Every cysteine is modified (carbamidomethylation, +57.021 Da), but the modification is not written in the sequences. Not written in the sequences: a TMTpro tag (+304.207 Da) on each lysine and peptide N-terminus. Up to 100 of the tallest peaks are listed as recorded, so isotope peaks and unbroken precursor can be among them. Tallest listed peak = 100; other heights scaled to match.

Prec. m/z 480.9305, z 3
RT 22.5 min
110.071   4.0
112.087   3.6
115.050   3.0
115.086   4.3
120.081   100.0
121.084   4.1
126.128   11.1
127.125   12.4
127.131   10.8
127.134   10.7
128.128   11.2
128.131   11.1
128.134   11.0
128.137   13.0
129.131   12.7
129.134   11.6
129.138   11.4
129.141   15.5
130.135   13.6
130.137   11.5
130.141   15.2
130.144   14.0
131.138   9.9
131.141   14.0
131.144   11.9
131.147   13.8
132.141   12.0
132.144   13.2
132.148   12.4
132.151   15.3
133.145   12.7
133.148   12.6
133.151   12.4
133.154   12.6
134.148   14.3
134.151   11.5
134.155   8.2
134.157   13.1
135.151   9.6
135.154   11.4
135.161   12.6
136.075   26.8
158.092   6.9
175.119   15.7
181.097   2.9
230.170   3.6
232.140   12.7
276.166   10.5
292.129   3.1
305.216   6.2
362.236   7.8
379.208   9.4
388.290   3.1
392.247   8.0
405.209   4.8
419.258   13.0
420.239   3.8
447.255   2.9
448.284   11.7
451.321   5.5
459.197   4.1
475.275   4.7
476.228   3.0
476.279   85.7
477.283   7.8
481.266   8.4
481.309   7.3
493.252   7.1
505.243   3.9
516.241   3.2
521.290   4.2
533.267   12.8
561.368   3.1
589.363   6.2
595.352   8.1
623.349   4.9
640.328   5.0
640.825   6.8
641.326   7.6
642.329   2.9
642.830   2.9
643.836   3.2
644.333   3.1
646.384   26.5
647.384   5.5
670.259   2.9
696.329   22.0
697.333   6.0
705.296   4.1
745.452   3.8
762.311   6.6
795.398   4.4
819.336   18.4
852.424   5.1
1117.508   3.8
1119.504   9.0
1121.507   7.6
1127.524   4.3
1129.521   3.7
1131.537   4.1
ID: GNLGVYQETR
Confidence: 0.99
Modifications: only the fixed ones
Monoisotopic mass: 1439.7693 Da
Precursor mass error: +0.2 ppm
Bond coverage: 9 of 9
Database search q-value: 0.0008
Species: Homo sapiens
Measured neutral mass: 1439.770 Da
Residues the ladder does not order: none
Peaks accounted for: 112.087 (imm R-NH3), 126.128 (reporter), 127.125 (reporter), 127.131 (reporter), 127.134 (reporter), 128.128 (reporter), 128.131 (reporter), 128.134 (reporter), 128.137 (reporter), 129.131 (reporter), 129.134 (reporter), 129.138 (reporter), 129.141 (reporter), 130.135 (reporter), 130.137 (reporter), 130.141 (reporter), 130.144 (reporter), 131.138 (reporter), 131.141 (reporter), 131.144 (reporter), 131.147 (reporter), 132.141 (reporter), 132.144 (reporter), 132.148 (reporter), 132.151 (reporter), 133.145 (reporter), 133.148 (reporter), 133.151 (reporter), 133.154 (reporter), 134.148 (reporter), 134.151 (reporter), 134.155 (reporter), 134.157 (reporter), 135.151 (reporter), 135.154 (reporter), 135.161 (reporter), 136.075 (imm Y), 158.092 (y1-NH3+), 175.119 (y1+), 276.166 (y2+), 305.216 (whole tag), 362.236 (b1+), 405.209 (y3+), 448.284 (a2+), 476.279 (b2+), 477.283 (b2+ isotope), 516.241 (y4-NH3+), 533.267 (y4+), 561.368 (a3+), 589.363 (b3+), 646.384 (b4+), 647.384 (b4+ isotope), 696.329 (y5+), 697.333 (y5+ isotope), 745.452 (b5+), 795.398 (y6+), 852.424 (y7+)

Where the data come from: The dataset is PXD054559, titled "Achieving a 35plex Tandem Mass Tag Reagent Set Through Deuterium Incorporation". Sample source (organism): Homo sapiens. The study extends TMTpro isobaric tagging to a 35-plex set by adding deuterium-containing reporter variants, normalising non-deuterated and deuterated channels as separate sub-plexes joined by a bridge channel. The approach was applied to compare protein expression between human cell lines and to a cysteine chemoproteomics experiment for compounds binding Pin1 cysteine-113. Conditions of this sample: material: cells. Protein digestion was performed with trypsin. The fragments were produced by HCD.